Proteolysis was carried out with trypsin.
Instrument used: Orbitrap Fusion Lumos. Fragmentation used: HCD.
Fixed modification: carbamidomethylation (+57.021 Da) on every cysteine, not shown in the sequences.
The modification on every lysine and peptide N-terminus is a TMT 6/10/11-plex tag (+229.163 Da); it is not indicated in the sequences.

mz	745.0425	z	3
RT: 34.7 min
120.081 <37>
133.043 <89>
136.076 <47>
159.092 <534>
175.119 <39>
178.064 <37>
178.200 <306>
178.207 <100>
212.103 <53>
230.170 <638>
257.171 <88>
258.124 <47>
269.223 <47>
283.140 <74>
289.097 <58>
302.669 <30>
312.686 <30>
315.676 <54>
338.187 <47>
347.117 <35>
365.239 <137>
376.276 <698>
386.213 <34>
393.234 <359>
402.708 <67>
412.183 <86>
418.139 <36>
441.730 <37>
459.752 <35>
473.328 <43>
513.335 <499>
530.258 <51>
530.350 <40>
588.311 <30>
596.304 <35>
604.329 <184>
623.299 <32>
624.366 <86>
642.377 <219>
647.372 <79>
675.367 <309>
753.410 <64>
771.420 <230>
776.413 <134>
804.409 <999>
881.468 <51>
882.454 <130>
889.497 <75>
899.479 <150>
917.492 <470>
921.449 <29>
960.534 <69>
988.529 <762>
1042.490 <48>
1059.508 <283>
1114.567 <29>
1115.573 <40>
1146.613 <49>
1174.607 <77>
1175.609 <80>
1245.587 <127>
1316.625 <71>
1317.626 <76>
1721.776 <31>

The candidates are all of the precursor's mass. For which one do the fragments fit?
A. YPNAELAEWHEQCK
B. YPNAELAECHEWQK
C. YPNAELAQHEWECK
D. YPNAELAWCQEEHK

D = YPNAELAWCQEEHK.

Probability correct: 99%
Assigned peaks:
mz,ion
133.043,imm C(cam)
136.076,imm Y
159.092,imm W
212.103,PN internal
230.170,intact tag
257.171,y2²⁺
258.124,AW internal
283.140,PNA internal
289.097,CQ internal
312.686,y3-H2O²⁺
347.117,WC internal
365.239,a1
376.276,y1
386.213,y4²⁺
393.234,b1
412.183,PNAE internal
418.139,CQE internal
441.730,y5-NH3²⁺
513.335,y2
530.258,y6²⁺
596.304,PNAELA internal
604.329,b3
623.299,y7²⁺
624.366,y3-H2O
642.377,y3
647.372,a4
675.367,b4
753.410,y4-H2O
771.420,y4
776.413,a5
804.409,b5
881.468,y5-H2O
882.454,y5-NH3
889.497,a6
899.479,y5
917.492,b6
960.534,a7
988.529,b7
1042.490,y6-NH3
1059.508,y6
1146.613,a8
1174.607,b8
1175.609,b8 M+1
1245.587,y7
1316.625,y8
1317.626,y8 M+1